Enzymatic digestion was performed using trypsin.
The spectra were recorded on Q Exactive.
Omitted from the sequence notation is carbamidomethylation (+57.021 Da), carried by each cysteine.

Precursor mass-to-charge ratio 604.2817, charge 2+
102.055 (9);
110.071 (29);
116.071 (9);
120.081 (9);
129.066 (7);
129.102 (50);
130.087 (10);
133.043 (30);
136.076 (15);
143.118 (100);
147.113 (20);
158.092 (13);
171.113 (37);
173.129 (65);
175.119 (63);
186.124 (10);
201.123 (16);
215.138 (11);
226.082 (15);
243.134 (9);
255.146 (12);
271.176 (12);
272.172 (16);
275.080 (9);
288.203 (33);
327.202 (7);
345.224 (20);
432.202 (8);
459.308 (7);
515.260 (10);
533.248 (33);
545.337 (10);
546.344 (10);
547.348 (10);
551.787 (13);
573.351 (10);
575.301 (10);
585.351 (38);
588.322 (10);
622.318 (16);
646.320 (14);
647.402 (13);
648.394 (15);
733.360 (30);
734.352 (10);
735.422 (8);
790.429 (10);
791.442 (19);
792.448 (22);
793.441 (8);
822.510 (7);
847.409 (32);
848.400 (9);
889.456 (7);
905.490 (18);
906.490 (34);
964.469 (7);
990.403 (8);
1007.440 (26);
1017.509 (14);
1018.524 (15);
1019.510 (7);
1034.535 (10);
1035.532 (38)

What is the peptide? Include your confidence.
SICNSITCPR
ID confidence: 0.99

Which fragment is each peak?
y_1+: 175.119
y_2+: 272.172
y_3+: 432.202
y_4+: 533.248
y_6+: 733.360
y_7+: 847.409
y_8+: 1007.440
b_2+: 201.123
y_1-NH3+: 158.092
y_2-NH3+: 255.146
a_2+: 173.129
imm(C(cam)): 133.043